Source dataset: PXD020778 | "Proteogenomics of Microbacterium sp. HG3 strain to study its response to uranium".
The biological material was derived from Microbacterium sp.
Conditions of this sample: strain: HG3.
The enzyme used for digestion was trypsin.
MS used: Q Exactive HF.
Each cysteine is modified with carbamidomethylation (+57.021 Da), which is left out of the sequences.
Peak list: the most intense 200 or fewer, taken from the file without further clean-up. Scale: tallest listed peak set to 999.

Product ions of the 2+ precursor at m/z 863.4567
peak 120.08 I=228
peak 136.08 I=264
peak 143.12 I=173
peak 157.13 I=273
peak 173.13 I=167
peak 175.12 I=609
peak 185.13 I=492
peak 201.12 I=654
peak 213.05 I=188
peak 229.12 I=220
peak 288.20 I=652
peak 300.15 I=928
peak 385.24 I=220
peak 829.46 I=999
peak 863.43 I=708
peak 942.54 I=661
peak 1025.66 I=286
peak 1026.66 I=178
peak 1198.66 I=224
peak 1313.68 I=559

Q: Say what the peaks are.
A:
175.12 → y1 +R
288.20 → y2 +L
829.46 → y7
942.54 → y8 +I
1198.66 → y10 +QQ
1313.68 → y11 +D
185.13 → b2 +LA
300.15 → b3 +D
157.13 → a2
201.12 → internal DI-CO
229.12 → internal DI

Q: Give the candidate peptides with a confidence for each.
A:
1) LADIDQQIAQLNDLR 99%

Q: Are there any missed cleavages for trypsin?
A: The peptide contains none.

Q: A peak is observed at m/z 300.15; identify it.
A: The ion observed at m/z 300.15 is b3. It represents the first 3 residues (LAD), charge 1+.